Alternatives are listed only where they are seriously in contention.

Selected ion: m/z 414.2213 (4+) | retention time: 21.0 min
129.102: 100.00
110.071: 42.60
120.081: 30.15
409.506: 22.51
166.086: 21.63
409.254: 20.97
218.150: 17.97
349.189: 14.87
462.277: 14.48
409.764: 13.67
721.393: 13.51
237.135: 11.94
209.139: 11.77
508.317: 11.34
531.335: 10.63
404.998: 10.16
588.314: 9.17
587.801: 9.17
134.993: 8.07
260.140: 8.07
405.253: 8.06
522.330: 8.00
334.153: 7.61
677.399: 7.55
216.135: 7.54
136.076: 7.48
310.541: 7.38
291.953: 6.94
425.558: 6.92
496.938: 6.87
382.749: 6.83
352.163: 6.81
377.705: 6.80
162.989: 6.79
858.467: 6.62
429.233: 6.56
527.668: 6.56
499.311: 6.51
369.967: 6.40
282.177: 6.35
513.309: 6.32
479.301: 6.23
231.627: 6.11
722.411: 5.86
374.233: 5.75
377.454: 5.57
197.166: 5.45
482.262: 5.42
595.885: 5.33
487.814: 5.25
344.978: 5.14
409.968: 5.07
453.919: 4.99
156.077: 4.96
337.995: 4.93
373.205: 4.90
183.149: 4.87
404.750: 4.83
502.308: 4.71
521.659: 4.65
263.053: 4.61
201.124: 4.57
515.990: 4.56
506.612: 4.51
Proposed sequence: HVDKGMKHGQRITF, probability 99%
Modifications: none | Cleavages seen: 8 of 13 | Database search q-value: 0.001 | From protein: DnaJ homolog subfamily A member 2 (DNAJA2, O60884) | Residues: 220-233 | Protein's organism: Homo sapiens | Order taken from the database: H1-V2, M6-K7, G9-R11, I12-T13
Fragment annotation:
immonium H 110.071
immonium F 120.081
y1 166.086
y6 721.393
b2 237.135
a2 209.139
y10++ 587.801
b5-H2O++ 260.140
b3-H2O 334.153
b11+++ 425.558
b13+++ 496.938
b3 352.163
y7 858.467
b4-H2O++ 231.627
precursor-NH3++++ 409.968
y9+++ 373.205

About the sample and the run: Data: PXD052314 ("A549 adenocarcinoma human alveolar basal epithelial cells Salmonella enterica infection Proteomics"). Species listed for the study: Escherichia coli and Homo sapiens. The study asks whether proteasome-derived peptides act as antimicrobial defense peptides and how proteasome composition changes during bacterial infection. A549 lung epithelial cells were infected with Salmonella enterica for 1 or 4 hours in triplicate and analysed by whole-cell shotgun proteomics, peptidomics of proteasome-derived peptides (MAPP) and proteasome pull-down proteomics. Conditions of this sample: strain: A549; material: cells. Take into account that no protease digestion was applied to these peptides. MS/MS on Orbitrap Exploris 480, fragmentation by HCD.